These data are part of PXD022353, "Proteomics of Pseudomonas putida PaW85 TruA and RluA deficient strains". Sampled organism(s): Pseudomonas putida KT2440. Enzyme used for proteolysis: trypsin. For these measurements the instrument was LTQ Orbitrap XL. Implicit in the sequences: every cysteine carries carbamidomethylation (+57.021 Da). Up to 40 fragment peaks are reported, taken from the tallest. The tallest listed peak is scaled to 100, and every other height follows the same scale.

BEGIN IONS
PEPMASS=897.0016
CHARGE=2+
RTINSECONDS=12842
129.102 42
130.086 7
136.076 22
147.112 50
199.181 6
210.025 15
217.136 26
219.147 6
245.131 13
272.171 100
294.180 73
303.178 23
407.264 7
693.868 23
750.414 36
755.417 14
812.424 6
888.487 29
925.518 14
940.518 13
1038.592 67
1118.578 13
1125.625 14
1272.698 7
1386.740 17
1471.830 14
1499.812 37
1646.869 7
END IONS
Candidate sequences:
1. LGIRDEQLLSFNLFK, almost certain, 99%
Formula: C83H133N21O23; Calculated mass: 1791.9883 Da; Matched intensity: 66%; Bond coverage: 8 of 14; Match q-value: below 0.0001; Protein: FAD-dependent protein C-terminal domain-containing protein (PP_1134, Q88NS1); Location: 26-40
Fragment ions:
y1-H2O	129.102
y1-NH3	130.086
y1	147.112
y2	294.180
y3	407.264
b12^2	693.868
b13^2	750.414
y6	755.417
b7	812.424
parent-NH3^2	888.487
b8	925.518
b9	1038.592
b10	1125.625
b11	1272.698
b12	1386.740
a13	1471.830
b13	1499.812
b14	1646.869